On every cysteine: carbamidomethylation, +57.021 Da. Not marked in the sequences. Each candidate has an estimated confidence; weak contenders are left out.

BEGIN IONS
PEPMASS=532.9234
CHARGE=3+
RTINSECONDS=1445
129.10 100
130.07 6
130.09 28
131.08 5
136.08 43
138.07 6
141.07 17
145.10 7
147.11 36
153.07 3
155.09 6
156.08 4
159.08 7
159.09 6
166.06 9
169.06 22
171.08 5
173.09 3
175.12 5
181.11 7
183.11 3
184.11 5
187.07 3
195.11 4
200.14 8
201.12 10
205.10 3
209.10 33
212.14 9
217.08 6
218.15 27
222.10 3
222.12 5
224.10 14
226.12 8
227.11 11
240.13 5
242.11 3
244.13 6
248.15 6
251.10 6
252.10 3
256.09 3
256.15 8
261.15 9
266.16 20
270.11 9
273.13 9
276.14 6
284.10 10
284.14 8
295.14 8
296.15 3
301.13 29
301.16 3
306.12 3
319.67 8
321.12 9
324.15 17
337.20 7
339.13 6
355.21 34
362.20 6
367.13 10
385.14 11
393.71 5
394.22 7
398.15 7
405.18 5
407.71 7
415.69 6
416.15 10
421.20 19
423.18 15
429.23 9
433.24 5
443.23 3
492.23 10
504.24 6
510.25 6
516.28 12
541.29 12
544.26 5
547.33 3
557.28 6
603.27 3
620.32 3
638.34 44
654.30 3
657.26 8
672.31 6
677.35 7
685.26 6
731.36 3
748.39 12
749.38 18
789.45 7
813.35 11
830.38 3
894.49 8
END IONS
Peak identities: 129.10 y1-H2O, 130.09 y1-NH3, 136.08 imm. Y, 147.11 y1, 159.08 a2, 159.09 imm. W, 169.06 b2-H2O, 187.07 b2, 200.14 y2-H2O, 201.12 y2-NH3, 218.15 y2, 270.11 b3-H2O, 319.67 y5++, 337.20 y3-H2O, 355.21 y3, 385.14 b4-H2O, 394.22 internal HKQ, 421.20 internal PWH, 429.23 internal YHK, 516.28 y8++, 541.29 y4, 557.28 internal YHKQ, 638.34 y5, 685.26 b6-H2O, 749.38 y6-NH3, 813.35 b7-H2O, 894.49 y7
Potential peptides:
  EGTDYHKQPWHAK (firm)
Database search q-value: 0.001

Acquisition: The digest was prepared with trypsin. Run on Q Exactive.